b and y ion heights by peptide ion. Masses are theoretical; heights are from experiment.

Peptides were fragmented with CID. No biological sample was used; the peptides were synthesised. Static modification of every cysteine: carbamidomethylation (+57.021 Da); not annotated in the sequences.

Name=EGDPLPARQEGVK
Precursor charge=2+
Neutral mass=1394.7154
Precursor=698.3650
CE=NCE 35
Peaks
{303.203, 82} <y3>
{399.151, 20} <b4>
{432.245, 20} <y4>
{442.751, 82} <y8++>
{482.746, 51} <b9++>
{512.235, 41} <b5>
{547.819, 999} <y10++>
{560.304, 10} <y5>
{575.778, 31} <b11++>
{605.333, 31} <y11++>
{609.288, 10} <b6>
{625.312, 31} <b12++>
{633.844, 71} <y12++>
{680.325, 306} <b7>
{884.495, 133} <y8>
{964.485, 51} <b9>
{997.579, 61} <y9>
{1093.527, 153} <b10>
{1094.632, 71} <y10>
{1249.617, 51} <b12>
{1266.680, 20} <y12>
//

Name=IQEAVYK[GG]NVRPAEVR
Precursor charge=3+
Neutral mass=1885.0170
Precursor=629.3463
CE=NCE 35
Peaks
{242.150, 80} <b2>
{274.187, 60} <y2>
{364.214, 10} <y6++>
{371.193, 40} <b3>
{413.748, 20} <y7++>
{442.230, 20} <b4>
{470.770, 40} <y8++>
{541.298, 40} <b5>
{571.320, 40} <y5>
{580.309, 20} <b9++>
{591.839, 130} <y9++>
{658.359, 30} <b10++>
{673.370, 210} <y10++>
{722.905, 190} <y11++>
{758.423, 270} <y12++>
{806.926, 110} <b13++>
{822.944, 999} <y13++>
{886.974, 40} <y14++>
//

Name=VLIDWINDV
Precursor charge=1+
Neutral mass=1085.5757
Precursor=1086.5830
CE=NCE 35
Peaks
{347.156, 20} <y3>
{441.271, 60} <b4>
{460.240, 30} <y4>
{627.350, 939} <b5>
{646.320, 200} <y5>
{740.434, 869} <b6>
{761.346, 130} <y6>
{854.477, 280} <b7>
{874.430, 160} <y7>
{969.504, 999} <b8>
{987.515, 30} <y8>
//

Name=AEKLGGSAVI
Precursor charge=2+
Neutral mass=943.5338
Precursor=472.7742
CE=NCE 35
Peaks
{201.087, 190} <b2>
{231.170, 120} <y2>
{302.207, 20} <y3>
{329.182, 130} <b3>
{357.693, 80} <b8++>
{372.734, 10} <y8++>
{389.239, 40} <y4>
{407.227, 999} <b9++>
{437.256, 30} <y9++>
{442.266, 100} <b4>
{446.261, 50} <y5>
{499.287, 70} <b5>
{503.282, 80} <y6>
{556.309, 40} <b6>
{616.366, 160} <y7>
{643.341, 80} <b7>
{714.378, 410} <b8>
{744.461, 470} <y8>
{813.446, 889} <b9>
//

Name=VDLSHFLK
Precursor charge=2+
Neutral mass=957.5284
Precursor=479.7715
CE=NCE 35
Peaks
{147.113, 70} <y1>
{215.103, 260} <b2>
{260.197, 80} <y2>
{272.666, 50} <y4++>
{276.642, 10} <b5++>
{316.182, 40} <y5++>
{328.187, 60} <b3>
{372.724, 999} <y6++>
{407.265, 190} <y3>
{415.219, 50} <b4>
{430.237, 709} <y7++>
{544.324, 250} <y4>
{552.278, 80} <b5>
{631.356, 659} <y5>
{699.346, 110} <b6>
{744.440, 789} <y6>
{812.430, 250} <b7>
{859.467, 290} <y7>
//

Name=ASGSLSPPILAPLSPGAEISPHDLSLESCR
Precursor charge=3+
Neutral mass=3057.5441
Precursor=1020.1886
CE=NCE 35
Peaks
{422.182, 10} <y3>
{503.246, 20} <b6>
{607.285, 10} <y10++>
{751.340, 10} <y6>
{810.436, 30} <b9>
{864.424, 20} <y7>
{884.420, 90} <y16++>
{923.520, 40} <b10>
{927.936, 40} <y17++>
{994.557, 50} <b11>
{1033.005, 170} <y19++>
{1068.523, 200} <y20++>
{1125.065, 130} <y21++>
{1213.563, 40} <y10>
{1230.134, 110} <y23++>
{1278.660, 999} <y24++>
{1300.595, 40} <y11>
{1322.176, 210} <y25++>
{1378.718, 10} <y26++>
//